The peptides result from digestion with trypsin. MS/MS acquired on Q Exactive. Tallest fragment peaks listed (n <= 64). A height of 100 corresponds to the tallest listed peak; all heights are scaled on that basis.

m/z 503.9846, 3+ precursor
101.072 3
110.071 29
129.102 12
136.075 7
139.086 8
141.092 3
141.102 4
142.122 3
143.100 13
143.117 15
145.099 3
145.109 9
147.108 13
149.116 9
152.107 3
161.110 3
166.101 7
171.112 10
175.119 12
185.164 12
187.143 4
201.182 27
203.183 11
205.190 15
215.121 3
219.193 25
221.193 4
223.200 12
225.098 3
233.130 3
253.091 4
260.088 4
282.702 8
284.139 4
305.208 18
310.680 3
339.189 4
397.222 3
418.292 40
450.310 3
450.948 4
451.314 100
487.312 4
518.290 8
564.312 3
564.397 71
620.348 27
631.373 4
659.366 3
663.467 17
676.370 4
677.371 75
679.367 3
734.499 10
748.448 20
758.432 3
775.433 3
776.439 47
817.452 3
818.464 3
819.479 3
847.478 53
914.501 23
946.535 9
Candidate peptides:
#1 [+304.2054]-LSDGVAVIK[+304.2054], tentative
#2 [+304.2054]-LSDGVAVLK[+304.2054], speculative
Annotated peaks under the best match: 451.314 (y1) | 564.397 (y2) | 282.702 (y2 2+) | 663.467 (y3) | 734.499 (y4) | 418.292 (b1) | 620.348 (b3) | 677.371 (b4) | 776.439 (b5) | 847.478 (b6) | 946.535 (b7) | 487.312 (b2-H2O) | 659.366 (b4-H2O) | 758.432 (b5-H2O) | 748.448 (a5) | 819.479 (a6) | 143.117 (int(VA-CO)) | 171.112 (int(VA)) | 305.208 (tag ion)